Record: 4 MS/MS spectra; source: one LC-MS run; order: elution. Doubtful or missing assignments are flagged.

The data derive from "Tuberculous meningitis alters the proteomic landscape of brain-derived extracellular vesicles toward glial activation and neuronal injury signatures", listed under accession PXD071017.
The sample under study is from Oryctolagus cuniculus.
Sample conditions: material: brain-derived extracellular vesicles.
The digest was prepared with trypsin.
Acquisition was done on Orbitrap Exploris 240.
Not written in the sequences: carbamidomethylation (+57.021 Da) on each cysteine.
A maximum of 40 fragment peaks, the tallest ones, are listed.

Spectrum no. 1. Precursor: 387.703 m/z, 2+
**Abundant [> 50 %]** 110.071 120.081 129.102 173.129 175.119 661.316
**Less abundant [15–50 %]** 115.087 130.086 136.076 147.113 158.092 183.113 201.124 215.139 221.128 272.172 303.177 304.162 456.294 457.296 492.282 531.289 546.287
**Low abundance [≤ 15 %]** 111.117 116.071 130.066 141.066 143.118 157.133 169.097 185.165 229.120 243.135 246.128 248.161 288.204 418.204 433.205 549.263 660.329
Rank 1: DLLDNGK 40%
Fragment assignments: y1-18 at 129.102 | y1-17 at 130.086 | y1 at 147.113 | a2 at 201.124 | b2 at 229.120 | y4 at 433.205 | y5 at 546.287

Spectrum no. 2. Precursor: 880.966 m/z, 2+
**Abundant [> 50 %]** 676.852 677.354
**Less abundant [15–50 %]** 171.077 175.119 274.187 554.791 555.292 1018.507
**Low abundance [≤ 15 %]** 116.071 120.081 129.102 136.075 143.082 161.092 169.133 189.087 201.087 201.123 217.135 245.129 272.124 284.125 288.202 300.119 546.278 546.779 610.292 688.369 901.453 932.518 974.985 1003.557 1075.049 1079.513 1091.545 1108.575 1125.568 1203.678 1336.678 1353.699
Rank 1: not identified

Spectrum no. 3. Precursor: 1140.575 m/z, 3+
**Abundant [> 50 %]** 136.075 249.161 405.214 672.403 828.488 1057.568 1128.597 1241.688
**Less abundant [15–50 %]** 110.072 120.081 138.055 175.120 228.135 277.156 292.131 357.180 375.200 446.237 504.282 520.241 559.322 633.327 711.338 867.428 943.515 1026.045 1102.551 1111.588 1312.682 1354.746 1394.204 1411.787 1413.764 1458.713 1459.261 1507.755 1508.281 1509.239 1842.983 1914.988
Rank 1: no reliable match

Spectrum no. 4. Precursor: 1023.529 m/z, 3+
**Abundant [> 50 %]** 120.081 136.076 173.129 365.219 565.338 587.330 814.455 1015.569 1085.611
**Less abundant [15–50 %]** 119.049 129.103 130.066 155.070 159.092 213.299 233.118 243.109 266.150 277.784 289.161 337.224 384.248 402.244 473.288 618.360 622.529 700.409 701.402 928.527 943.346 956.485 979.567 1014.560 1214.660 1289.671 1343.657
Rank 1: no peptide assigned